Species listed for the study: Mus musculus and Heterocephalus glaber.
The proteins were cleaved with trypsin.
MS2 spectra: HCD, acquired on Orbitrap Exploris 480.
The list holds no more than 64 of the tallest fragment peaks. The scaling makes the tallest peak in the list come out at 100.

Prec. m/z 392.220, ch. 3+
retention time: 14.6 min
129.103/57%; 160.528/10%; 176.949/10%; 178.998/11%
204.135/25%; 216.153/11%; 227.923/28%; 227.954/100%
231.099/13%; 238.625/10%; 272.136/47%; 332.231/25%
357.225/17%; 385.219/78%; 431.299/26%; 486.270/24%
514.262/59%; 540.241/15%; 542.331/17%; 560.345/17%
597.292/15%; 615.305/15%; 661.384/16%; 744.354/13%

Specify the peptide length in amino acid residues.
The peptide has 10 residues.

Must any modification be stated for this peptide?
No reportable modification.

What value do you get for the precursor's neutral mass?
1173.638 Da, the result of (m/z minus 1.00728) times 3.

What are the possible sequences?
1) RDLETEVKGK [0.99]

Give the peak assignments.
204.135: y2
332.231: y3
431.299: y4
216.153: y4²⁺
560.345: y5
661.384: y6
272.136: b2
385.219: b3
514.262: b4
615.305: b5
744.354: b6
486.270: b8²⁺
129.103: y1-H2O
542.331: y5-H2O
597.292: b5-H2O
357.225: a3
231.099: ET internal

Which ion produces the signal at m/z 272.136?
The ion at m/z 272.136 is b2, corresponding to the first 2 residues (RD), charge 1+.

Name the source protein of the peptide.
Nebulette isoform X2 (Nebl, A0AAX6REK6, Heterocephalus glaber), residues 489 to 498 (other genes whose proteins hold it: 1).